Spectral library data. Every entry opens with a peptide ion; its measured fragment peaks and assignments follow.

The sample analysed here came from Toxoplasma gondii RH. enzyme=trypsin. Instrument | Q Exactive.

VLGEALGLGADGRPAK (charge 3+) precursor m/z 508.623
102.056;3 E immonium
120.081;3
129.102;9 y1-H2O
130.086;4 y1-NH3
136.076;7
143.118;8 LG-CO internal
147.113;7 y1
157.133;6 AL-CO internal
159.076;3 GE-CO internal
171.113;10 LG internal
175.119;3
185.130;6 AL internal
185.165;100 a2
187.071;26 GE internal
201.087;5 EA internal
207.113;3
213.160;28 b2
228.135;3 GLG internal
242.149;9 ALG internal
244.093;3 GAD internal
258.108;46 GEA internal
264.667;3 y5(2+)
270.181;6 b3
299.171;3 GLGA internal
300.155;6 LGE internal
315.129;4
315.201;7 y3
326.171;8
327.240;3
343.197;6
357.178;3 LGAD internal
371.192;11 LGEA internal
386.209;11 y8(2+)
400.226;6
410.202;3
428.213;8
442.750;10 y9(2+)
456.282;4
457.216;4
471.260;19 y10(2+)
496.277;4
513.305;5
523.286;4
527.804;19 y11(2+)
528.323;31 y5
541.299;6
563.322;15 y12(2+)
627.841;5 y13(2+)
638.836;3
643.352;17 y6
644.344;4
647.352;5 y14-H2O(2+)
656.353;57 y14(2+)
712.895;12 y15(2+)
714.389;11 y7
753.396;4 y8-H2O
771.409;65 y8
781.383;3
788.436;3
813.425;5
884.494;14 y9
941.514;56 y10
997.505;3
1054.597;8 y11
Match probability: 99%

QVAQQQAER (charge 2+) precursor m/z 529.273
101.071;10 a1
175.119;16 y1
182.129;22
183.112;24
200.103;14 AQ internal
200.139;37 a2
210.124;11 b2-H2O
211.108;4 b2-NH3
228.134;10 b2
281.160;4 b3-H2O
282.145;8 b3-NH3
299.172;9 b3
304.161;7 y2
371.185;9 y6-H2O(2+)
375.199;17 y3
398.687;6
415.708;4 y7(2+)
479.765;12
486.235;3 y4-NH3
503.258;16 y4
511.750;4
520.268;100 precursor-H2O(2+)
614.291;7 y5-NH3
631.316;31 y5
742.343;9 y6-NH3
759.373;19 y6
760.365;3
830.410;77 y7
Match probability: 99%

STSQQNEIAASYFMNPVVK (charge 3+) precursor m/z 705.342
101.071;37 Q immonium
102.055;8 E immonium
110.072;8
120.081;46 F immonium
129.102;81 y1-H2O
130.086;11 y1-NH3
136.066;9
136.076;100 Y immonium
143.082;17
143.118;9
147.113;23 y1
161.091;9 a2
169.134;33
174.160;10
175.119;22
187.144;81
189.087;8 b2
189.149;10
197.128;25
211.010;43
212.103;8 AAS-H2O internal
215.139;69
223.108;18
228.134;8
229.118;11
230.114;8 AAS internal
240.133;19
244.093;20
246.180;9 y2
288.203;10
311.173;8 NPV internal
343.162;9
442.302;41 y4
452.248;9
516.316;9
677.345;11
678.341;22
687.387;38 y6
695.662;9
695.866;9
696.351;9
733.352;10
734.364;42
735.364;70
736.370;77
775.314;28 b7
834.447;70 y7
836.442;21
965.482;20
997.507;21 y8
1078.508;11
1079.501;28
1081.510;39
1084.543;12 y9
1155.578;10 y10
1193.592;11
1194.617;35
Match probability: 99%